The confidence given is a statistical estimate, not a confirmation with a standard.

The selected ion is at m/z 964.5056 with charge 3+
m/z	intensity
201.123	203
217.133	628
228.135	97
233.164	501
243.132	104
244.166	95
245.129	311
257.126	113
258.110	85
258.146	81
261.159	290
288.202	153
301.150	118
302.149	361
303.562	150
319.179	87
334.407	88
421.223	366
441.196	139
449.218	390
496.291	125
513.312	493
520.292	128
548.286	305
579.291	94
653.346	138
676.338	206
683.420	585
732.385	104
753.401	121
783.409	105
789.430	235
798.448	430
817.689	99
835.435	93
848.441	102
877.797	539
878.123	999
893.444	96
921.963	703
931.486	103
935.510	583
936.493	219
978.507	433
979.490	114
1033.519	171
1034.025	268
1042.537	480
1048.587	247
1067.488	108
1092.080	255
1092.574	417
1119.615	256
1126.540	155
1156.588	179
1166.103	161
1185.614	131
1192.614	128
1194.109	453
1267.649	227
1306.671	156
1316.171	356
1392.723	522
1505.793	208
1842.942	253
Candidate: LFPFGFVQLSSYLSGEALHDGLPQIR
Reliability: 0.99
Runners-up: none
Modifications: none
Molecular formula: C136H203N33O37
Calculated monoisotopic mass: 2890.5018 Da
Mass error: -2.3 ppm
Matched intensity: 71%
Protein match: Sialate O-acetylesterase (SIAE, F1N0F2)
Position in protein: 454-479
Order not shown by the fragments: L1-F2, G5-F6, S10-Y12, G15-E16, G21-L22, P23-Q24, I25-R26
Peak assignments: 201.123 (LS internal) | 217.133 (FP-CO internal) | 228.135 (VQ internal) | 233.164 (a(2)) | 245.129 (FP internal) | 258.110 (GEA internal) | 258.146 (LSG internal) | 261.159 (b(2)) | 288.202 (y(2)) | 302.149 (PFG internal) | 449.218 (FPFG internal) | 496.291 (y(4)-NH3) | 513.312 (y(4)) | 548.286 (PFGFV internal) | 653.346 (y(12)^2) | 676.338 (PFGFVQ internal) | 683.420 (y(6)) | 753.401 (y(14)^2) | 798.448 (y(7)) | 921.963 (y(17)^2) | 935.510 (y(8)) | 936.493 (b(8)) | 978.507 (y(18)^2) | 1033.519 (y(19)-H2O^2) | 1034.025 (y(19)-NH3^2) | 1042.537 (y(19)^2) | 1048.587 (y(9)) | 1092.080 (y(20)^2) | 1092.574 (y(20)^2 isotope) | 1119.615 (y(10)) | 1156.588 (y(21)-H2O^2) | 1185.614 (y(22)-NH3^2) | 1194.109 (y(22)^2) | 1267.649 (y(23)^2) | 1316.171 (y(24)^2) | 1392.723 (y(13)) | 1505.793 (y(14)) | 1842.942 (y(17))

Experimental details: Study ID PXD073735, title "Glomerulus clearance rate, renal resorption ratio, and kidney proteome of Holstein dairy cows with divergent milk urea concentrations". This sample is of Bos taurus origin. Experimental condition: strain: German Holstein; material: kidney cortex and medulla; medium: total mixed ration, 15% crude protein. The protease used was trypsin. The experiment used Q Exactive HF as its mass spectrometer.